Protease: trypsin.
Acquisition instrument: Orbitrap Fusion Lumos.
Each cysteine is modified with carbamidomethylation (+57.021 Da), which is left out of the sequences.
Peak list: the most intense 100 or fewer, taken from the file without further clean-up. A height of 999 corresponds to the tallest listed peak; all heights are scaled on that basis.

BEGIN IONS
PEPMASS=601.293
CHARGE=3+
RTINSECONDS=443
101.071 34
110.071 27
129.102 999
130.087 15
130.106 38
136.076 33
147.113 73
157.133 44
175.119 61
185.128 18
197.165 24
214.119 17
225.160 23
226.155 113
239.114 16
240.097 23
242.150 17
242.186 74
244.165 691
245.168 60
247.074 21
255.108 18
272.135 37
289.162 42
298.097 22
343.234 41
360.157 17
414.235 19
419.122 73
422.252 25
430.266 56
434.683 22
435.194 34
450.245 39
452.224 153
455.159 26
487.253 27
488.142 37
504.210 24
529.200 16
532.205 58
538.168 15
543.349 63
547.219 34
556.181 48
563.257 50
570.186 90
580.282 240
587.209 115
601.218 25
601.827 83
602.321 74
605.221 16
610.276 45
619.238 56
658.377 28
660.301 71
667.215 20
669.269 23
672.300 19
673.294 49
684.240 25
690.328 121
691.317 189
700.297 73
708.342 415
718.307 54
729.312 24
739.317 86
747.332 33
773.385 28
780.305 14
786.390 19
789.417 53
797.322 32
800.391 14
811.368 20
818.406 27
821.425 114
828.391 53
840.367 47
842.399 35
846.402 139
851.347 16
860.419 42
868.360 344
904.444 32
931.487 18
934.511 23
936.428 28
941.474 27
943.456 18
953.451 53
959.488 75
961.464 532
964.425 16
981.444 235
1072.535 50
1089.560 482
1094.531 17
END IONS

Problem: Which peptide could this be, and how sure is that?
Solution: ALQHCEELIQQYNR, probability 99%

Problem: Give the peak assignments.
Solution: 708.342 = y5 | 868.360 = b7 | 580.282 = y4 | 981.444 = b8 | 691.317 = y5-NH3 | 452.224 = y3 | 821.425 = y6 | 739.317 = b6 | 419.122 = int. CEE | 175.119 = y1 | 532.205 = int. CEEL | 953.451 = a8 | 563.257 = y4-NH3 | 556.181 = int. HCEE | 840.367 = a7 | 610.276 = b5 | 157.133 = a2 | 289.162 = y2 | 450.245 = b4 | 272.135 = y2-NH3 | 435.194 = y3-NH3 | 101.071 = Imm-Q | 136.076 = Imm-Y | 110.071 = Imm-H | 422.252 = a4 | 934.511 = y7 | 434.683 = b7²⁺ | 185.128 = b2 | 1094.531 = b9 | 964.425 = b8-NH3

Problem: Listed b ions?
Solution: b2, b4, b5, b6, b7, b8 and b9.